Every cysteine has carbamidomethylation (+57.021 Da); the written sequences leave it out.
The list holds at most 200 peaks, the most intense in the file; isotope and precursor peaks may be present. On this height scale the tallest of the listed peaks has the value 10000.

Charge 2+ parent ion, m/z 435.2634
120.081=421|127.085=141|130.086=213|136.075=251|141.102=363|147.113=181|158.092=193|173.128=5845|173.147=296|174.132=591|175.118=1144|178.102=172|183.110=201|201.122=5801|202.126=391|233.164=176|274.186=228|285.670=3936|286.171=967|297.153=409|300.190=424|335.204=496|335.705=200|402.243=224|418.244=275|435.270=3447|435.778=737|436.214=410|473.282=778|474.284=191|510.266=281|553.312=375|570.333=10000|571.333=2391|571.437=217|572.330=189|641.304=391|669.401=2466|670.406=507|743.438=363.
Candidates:
* SIVPAQVR (99%)
Molecular formula: C38H68N12O11
Monoisotopic mass: 868.5131 Da
Matched intensity: 82%
Cleavages seen: 6 of 7
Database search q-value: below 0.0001
Protein: Protein DDI1 homolog 1 (ddi-1, Q17569)
Precursor neutral mass: 868.512 Da
What each peak is:
ion	m/z
y5	570.333
a2	173.128
b2	201.122
y5^2	285.670
y6	669.401
y5+i	571.333
y1	175.118
y5^2+i	286.171
y4	473.282
a2+i	174.132
y6+i	670.406
y6^2	335.204
b3	300.190
PAQ internal	297.153
b2+i	202.126
y5-NH3	553.312
y2	274.186
y3	402.243
b2-H2O	183.110
y6^2+i	335.705
y1-NH3	158.092
y4+i	474.284

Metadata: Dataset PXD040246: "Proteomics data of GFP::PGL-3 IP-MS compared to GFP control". Source organism: Caenorhabditis elegans. Recorded for this sample: material: embryos; treatment: heat stress (26 °C); extract: GFP-Trap immunoprecipitation. The protein sample was treated with trypsin for digestion. Fragmentation by HCD; spectra measured on Orbitrap Exploris 480.